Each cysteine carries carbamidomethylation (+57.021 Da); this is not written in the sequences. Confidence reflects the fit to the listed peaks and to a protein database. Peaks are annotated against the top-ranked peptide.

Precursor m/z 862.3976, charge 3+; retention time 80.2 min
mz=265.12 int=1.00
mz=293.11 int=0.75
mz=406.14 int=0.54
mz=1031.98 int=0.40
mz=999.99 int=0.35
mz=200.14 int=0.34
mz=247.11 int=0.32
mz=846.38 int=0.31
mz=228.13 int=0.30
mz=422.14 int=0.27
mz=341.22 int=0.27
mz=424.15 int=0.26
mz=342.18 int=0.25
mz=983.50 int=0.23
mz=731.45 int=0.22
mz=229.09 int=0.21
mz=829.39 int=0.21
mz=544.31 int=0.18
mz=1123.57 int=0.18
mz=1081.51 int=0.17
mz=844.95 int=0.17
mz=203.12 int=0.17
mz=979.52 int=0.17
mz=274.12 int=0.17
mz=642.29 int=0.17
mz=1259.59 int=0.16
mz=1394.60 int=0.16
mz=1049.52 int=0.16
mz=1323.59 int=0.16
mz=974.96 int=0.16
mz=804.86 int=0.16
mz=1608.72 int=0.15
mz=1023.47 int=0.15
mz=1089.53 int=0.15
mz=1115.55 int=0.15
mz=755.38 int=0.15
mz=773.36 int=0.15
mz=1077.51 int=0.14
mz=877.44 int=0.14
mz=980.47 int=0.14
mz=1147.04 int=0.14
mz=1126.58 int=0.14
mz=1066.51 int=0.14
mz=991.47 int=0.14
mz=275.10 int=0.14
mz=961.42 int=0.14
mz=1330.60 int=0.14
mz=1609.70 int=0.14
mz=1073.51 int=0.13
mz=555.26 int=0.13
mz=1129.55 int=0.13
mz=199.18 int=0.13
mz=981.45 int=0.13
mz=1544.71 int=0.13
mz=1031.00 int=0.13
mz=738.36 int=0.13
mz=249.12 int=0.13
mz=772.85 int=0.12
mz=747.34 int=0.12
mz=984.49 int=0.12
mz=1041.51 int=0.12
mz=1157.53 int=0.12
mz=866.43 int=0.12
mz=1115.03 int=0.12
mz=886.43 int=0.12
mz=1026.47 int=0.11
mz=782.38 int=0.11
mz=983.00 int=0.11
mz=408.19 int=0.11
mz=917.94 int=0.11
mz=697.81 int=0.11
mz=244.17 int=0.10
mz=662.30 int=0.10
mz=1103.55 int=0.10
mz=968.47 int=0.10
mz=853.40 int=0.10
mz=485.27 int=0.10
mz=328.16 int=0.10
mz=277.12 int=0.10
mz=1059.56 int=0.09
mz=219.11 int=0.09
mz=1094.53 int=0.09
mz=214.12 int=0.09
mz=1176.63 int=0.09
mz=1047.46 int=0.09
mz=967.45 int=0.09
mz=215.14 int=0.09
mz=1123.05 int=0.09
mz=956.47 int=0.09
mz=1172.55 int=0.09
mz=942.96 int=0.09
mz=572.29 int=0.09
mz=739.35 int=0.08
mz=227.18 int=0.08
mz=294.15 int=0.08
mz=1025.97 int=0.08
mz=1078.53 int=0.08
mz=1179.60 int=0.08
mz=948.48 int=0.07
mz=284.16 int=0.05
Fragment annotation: 265.12 [a2], 293.11 [b2], 406.14 [b3-H2O], 1031.98 [y18 2+], 999.99 [y18-CH4SO 2+], 846.38 [y7], 341.22 [int NLI], 424.15 [b3], 342.18 [int NNL], 1081.51 [y19 2+], 642.29 [y5], 1394.60 [y12], 1049.52 [y19-CH4SO 2+], 974.96 [y17 2+], 804.86 [y14 2+], 1608.72 [y14], 1023.47 [y18-NH3 2+], 773.36 [y14-CH4SO 2+ isotope], 1147.04 [y20 2+], 275.10 [b2-H2O], 961.42 [y8], 555.26 [y4], 1544.71 [y14-CH4SO], 772.85 [y14-CH4SO 2+], 747.34 [y13 2+], 408.19 [y3], 917.94 [y16 2+], 697.81 [y12 2+], 662.30 [y11 2+], 328.16 [int VNN], 277.12 [y2-NH3], 942.96 [y17-CH4SO 2+], 294.15 [y2]
Best match: EYMVNNLIDVASM[+15.9949]KDGFSFNM[+15.9949]K
ID confidence: firm
Mods: oxidation on M13 and oxidation on M21
Elemental formula: C112H173N27O37S3
Error: +2.4 ppm
Explained intensity: 44%
Cleavages seen: 15 of 21
From protein: Uncharacterized protein (A0A7M7TCF4)
Position in protein: 487-508
Species: Nasonia vitripennis
Neutral mass: 2584.171 Da
Stretches of unproven order: E1-Y2, S12-K14, G16-F17, M21-K22

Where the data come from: The sample originates from Nasonia vitripennis. Protein digestion was performed with trypsin. The experiment used Q Exactive HF as its mass spectrometer.